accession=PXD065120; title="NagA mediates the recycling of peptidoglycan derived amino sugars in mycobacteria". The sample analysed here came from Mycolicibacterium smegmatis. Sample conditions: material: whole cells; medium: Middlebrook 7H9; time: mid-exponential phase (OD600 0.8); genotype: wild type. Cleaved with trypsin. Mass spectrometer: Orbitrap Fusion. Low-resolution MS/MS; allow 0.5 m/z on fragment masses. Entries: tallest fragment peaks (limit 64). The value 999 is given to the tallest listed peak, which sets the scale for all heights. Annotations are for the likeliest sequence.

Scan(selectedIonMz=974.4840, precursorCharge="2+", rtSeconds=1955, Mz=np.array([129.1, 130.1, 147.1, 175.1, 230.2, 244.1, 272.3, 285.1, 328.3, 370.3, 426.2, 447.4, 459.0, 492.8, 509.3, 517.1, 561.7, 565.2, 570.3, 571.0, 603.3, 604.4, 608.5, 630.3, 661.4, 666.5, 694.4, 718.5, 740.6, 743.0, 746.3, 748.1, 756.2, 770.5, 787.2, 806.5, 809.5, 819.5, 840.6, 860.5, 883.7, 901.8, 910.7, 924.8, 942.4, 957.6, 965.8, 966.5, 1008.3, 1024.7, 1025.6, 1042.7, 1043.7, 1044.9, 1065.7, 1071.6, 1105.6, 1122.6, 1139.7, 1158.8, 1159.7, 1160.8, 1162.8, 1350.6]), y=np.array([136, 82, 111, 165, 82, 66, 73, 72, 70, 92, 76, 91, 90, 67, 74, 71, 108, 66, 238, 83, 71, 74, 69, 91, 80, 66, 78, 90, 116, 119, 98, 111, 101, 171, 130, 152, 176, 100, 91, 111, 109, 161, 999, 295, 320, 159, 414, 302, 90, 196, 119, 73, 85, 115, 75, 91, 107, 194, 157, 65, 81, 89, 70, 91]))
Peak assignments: 147.1 = y1+ +K, 447.4 = y4+ +ATQ, 809.5 = y7+ +TFN, 1071.6 = y9+ +FD, 370.3 = b3+ +RGR, 604.4 = b5+ +PH, 1024.7 = b8+ +LC[Carbamidomethyl]F, 1139.7 = b9+ +D, 694.4 = b11++ +TF, 787.2 = b13++ +NA, 901.8 = b15++ +TQ, 860.5 = b7-NH3+, 1122.6 = b9-NH3+, 129.1 = a1+ or y1-H2O+, 965.8 = parent-H2O++, 1025.6 = b8+ 13C
Candidate: RGRPHLC[Carbamidomethyl]FDTFNATQK
ID confidence: high
Error: +0.1 ppm | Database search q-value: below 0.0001 | Protein: Zinc-dependent alcohol dehydrogenase AdhE2 (adhE2, I7GBX4) | Location: 101-116 | Species: Mycolicibacterium smegmatis | Stretches of unproven order: R1-R3, P4-H5, L6-C7, T10-F11, T14-Q15